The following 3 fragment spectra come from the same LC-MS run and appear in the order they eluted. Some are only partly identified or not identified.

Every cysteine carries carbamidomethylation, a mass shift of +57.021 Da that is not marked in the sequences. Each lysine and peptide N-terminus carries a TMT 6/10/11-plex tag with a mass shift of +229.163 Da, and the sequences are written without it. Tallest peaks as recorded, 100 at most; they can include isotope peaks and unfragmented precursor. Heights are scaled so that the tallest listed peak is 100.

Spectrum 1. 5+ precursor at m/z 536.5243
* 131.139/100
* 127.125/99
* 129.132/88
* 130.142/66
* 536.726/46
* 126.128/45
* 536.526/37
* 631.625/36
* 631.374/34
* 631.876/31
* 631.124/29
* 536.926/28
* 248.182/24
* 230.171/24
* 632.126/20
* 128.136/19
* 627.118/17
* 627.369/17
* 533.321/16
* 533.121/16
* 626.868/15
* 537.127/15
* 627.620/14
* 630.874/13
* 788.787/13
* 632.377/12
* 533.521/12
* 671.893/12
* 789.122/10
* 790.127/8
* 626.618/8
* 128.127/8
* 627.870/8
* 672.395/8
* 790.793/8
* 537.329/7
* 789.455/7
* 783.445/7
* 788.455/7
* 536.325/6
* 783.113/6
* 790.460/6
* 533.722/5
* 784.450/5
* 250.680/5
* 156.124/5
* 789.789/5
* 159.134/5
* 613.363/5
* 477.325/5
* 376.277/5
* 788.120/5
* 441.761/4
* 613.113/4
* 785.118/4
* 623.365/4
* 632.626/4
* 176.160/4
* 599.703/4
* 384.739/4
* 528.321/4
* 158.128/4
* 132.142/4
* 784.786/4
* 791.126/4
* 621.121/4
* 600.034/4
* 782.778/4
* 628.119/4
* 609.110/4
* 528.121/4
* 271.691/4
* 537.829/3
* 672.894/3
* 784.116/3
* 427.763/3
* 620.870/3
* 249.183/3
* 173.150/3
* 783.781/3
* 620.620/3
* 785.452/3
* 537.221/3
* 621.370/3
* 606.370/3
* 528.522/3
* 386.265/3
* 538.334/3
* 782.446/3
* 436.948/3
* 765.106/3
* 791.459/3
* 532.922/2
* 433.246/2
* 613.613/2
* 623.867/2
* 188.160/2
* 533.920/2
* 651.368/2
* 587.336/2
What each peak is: [(376.277, "y1"), (477.325, "y2"), (606.370, "y3"), (623.365, "y7^2"), (671.893, "y8^2"), (599.703, "y10^3"), (271.691, "b2^2"), (384.739, "b4^2"), (441.761, "b5^2"), (433.246, "b5-17^2"), (532.922, "precursor-18^5"), (533.121, "precursor-17^5"), (536.526, "precursor^5"), (230.171, "tag ion"), (126.128, "tag reporter"), (127.125, "tag reporter"), (128.127, "tag reporter"), (128.136, "tag reporter"), (129.132, "tag reporter"), (130.142, "tag reporter"), (131.139, "tag reporter"), (132.142, "tag reporter isotope"), (533.321, "precursor-17^5 isotope"), (533.521, "precursor-17^5 2nd isotope"), (533.722, "precursor-17^5 3rd isotope"), (536.726, "precursor^5 isotope"), (536.926, "precursor^5 2nd isotope"), (537.127, "precursor^5 3rd isotope"), (600.034, "y10^3 isotope"), (623.867, "y7^2 isotope"), (672.395, "y8^2 isotope"), (672.894, "y8^2 2nd isotope")]
Possible identities: {"RRPENPKPQD(-18.01)GKETK": "70%"}

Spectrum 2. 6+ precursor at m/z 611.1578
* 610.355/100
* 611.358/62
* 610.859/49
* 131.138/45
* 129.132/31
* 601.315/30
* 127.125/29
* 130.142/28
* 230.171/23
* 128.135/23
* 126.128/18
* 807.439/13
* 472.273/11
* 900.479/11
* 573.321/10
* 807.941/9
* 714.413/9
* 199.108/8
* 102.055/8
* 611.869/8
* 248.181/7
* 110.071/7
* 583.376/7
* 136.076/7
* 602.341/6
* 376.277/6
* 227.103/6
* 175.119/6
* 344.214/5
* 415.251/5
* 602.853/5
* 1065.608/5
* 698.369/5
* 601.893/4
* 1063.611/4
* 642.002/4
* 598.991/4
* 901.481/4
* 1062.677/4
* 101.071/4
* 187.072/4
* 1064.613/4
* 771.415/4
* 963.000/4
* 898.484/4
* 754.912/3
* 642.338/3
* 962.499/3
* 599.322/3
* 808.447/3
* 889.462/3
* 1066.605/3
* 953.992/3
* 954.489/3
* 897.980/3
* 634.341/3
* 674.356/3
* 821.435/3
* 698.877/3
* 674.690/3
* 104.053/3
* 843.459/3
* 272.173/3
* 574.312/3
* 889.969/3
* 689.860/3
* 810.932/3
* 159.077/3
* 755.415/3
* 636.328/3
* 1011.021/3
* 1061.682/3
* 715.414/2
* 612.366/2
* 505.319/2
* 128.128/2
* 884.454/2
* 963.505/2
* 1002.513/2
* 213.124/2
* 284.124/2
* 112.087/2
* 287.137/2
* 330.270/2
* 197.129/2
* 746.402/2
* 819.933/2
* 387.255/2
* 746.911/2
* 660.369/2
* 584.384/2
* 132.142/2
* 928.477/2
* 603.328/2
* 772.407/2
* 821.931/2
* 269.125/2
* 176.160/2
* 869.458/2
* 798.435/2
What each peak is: [(175.119, "y1"), (272.173, "y2"), (634.341, "y10^2"), (698.369, "y11^2"), (754.912, "y12^2"), (869.458, "y14^2"), (897.980, "y15^2"), (598.991, "y15^3"), (962.499, "y16^2"), (642.002, "y16^3"), (1011.021, "y17^2"), (674.356, "y17^3"), (344.214, "b1"), (415.251, "b2"), (472.273, "b3"), (601.315, "b4"), (714.413, "b5"), (771.415, "b6"), (900.479, "b7"), (821.435, "b12^2"), (574.312, "y4-17"), (772.407, "y6-17"), (689.860, "y11-17^2"), (746.402, "y12-17^2"), (889.462, "y15-17^2"), (1002.513, "y17-17^2"), (953.992, "b15-18^2"), (387.255, "a2"), (573.321, "a4"), (159.077, "internal GT"), (187.072, "internal GE"), (197.129, "internal VP"), (199.108, "internal PT"), (227.103, "internal PE"), (269.125, "internal GTQ-18"), (284.124, "internal PEG"), (287.137, "internal GTQ"), (101.071, "imm. Q"), (102.055, "imm. E"), (104.053, "imm. M"), (110.071, "imm. H"), (112.087, "imm. R-17"), (136.076, "imm. Y"), (230.171, "tag ion"), (126.128, "tag reporter"), (127.125, "tag reporter"), (128.128, "tag reporter"), (128.135, "tag reporter"), (129.132, "tag reporter"), (130.142, "tag reporter"), (131.138, "tag reporter"), (132.142, "tag reporter isotope"), (599.322, "y15^3 isotope"), (642.338, "y16^3 isotope"), (674.690, "y17^3 isotope"), (698.877, "y11^2 isotope"), (715.414, "b5 isotope"), (755.415, "y12^2 isotope"), (821.931, "b12^2 isotope"), (889.969, "y15-17^2 isotope"), (898.484, "y15^2 isotope"), (901.481, "b7 isotope"), (954.489, "b15-18^2 isotope"), (963.000, "y16^2 isotope"), (963.505, "y16^2 2nd isotope")]
Possible identities: {"NAGEIGEMKD(-18.01)GVPEGTQLQAHRNPTYRPR": "80%"}

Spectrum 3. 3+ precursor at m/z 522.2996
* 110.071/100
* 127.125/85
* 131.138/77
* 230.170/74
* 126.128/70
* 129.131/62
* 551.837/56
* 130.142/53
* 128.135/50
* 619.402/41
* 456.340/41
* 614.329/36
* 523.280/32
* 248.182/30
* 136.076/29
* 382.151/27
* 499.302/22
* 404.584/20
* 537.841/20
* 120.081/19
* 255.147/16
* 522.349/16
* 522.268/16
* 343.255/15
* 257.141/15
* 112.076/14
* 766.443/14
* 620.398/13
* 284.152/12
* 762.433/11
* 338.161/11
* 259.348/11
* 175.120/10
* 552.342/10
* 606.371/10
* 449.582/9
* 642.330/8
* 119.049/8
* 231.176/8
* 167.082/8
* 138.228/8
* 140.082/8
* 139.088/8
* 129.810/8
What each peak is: [(175.120, "y1"), (499.302, "y5"), (614.329, "y6"), (343.255, "b1"), (456.340, "b2"), (619.402, "b3"), (766.443, "b4"), (255.147, "y2-17"), (136.076, "imm. Y"), (230.170, "tag ion"), (126.128, "tag reporter"), (127.125, "tag reporter"), (128.135, "tag reporter"), (129.131, "tag reporter"), (130.142, "tag reporter"), (131.138, "tag reporter"), (231.176, "tag ion isotope")]
Possible identities: {"LLYM(+15.99)AIDGVAPR picked at isotope +1": "99%"}

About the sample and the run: The biological material was derived from Mus musculus. The study asks how a stem-loop in the 5' UTR of mouse Hoxa9 mRNA recruits ribosomes through rRNA expansion segment ES9S. RNA-protein complexes were pulled down with 4xS1m-aptamer fusion RNAs (Hoxa9 elements P3 and P4 in C3H/10T1/2 cell lysate; Hoxa9 IRES180 and an unrelated viral IRES in E11.5 embryo lysate) against an aptamer-only control, and quantified by TMT 6plex. Conditions of this sample: strain: C3H/10T1/2; material: cell lysate; extract: 4xS1m aptamer RNA pulldown, RNase A eluate. The proteins had been digested by trypsin. Instrument: LTQ Orbitrap Elite (fragmentation by HCD).